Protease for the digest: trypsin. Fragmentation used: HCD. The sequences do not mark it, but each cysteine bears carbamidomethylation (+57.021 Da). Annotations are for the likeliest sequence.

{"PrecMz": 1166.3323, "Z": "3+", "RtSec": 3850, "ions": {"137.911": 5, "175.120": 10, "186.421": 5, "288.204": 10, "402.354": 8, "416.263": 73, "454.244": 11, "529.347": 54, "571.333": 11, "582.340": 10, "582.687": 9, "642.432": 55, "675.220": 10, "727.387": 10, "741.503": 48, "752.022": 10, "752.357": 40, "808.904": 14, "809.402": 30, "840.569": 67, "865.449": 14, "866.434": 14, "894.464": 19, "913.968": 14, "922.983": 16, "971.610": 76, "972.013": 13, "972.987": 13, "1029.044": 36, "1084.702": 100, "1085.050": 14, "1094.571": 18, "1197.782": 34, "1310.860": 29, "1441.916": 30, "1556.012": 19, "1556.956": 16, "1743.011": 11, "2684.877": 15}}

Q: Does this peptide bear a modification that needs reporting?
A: No reportable modification.

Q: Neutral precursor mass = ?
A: The expression (m/z − 1.00728) × 3 evaluates to 3495.975 Da.

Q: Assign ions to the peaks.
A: 175.120 = y1 | 288.204 = y2 | 416.263 = y3 | 454.244 = int PWAV | 529.347 = y4 | 642.432 = y5 | 741.503 = y6 | 752.357 = b14^2 | 808.904 = b15^2 | 840.569 = y7 | 865.449 = b16^2 | 913.968 = b18-NH3^2 | 971.610 = y8 | 972.013 = b19^2 | 1084.702 = y9 | 1085.050 = b21-H2O^2 | 1197.782 = y10 | 1310.860 = y11 | 1441.916 = y12

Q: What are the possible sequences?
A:
- TDPSETKPWAVYAGLLGGVIMILIMVVILQLR (prob. 99%)